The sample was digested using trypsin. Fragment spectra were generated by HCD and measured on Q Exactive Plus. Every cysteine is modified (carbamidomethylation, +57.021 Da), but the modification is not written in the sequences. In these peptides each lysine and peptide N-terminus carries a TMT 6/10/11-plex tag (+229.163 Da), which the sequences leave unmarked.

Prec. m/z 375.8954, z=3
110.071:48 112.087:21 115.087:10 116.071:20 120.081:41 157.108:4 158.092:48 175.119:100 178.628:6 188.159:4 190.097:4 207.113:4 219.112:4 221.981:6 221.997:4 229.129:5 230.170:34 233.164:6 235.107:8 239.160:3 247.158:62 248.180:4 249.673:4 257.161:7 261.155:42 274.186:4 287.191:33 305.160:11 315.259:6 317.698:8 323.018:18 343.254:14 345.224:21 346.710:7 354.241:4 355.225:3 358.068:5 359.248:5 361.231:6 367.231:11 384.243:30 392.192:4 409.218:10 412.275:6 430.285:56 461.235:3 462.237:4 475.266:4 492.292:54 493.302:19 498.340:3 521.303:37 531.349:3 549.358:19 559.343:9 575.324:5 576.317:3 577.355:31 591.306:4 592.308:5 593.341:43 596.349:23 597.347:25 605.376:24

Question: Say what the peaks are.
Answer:
175.12 y1
492.29 y4
158.09 y1-NH3
110.07 immonium H
261.16 b3²⁺
120.08 immonium F
521.30 b3
230.17 whole tag
287.19 b1
384.24 b2
605.38 y5
112.09 immonium R-NH3
345.22 y3
317.70 b4²⁺
257.16 y2-NH3
219.11 internal FA
157.11 y1-H2O
475.27 y4-NH3
274.19 y2

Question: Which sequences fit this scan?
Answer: GPHLFAVR, probability 99%

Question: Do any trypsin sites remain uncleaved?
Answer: Missed sites: 0.

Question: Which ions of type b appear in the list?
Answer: b1, b2, b3 and b4.

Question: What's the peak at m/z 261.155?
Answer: The peak at m/z 261.155 is assigned to b3²⁺, which represents the first 3 residues (GPH), charge 2+.

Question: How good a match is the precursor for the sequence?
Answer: Error -1.2 ppm vs. calculated m/z 375.8959.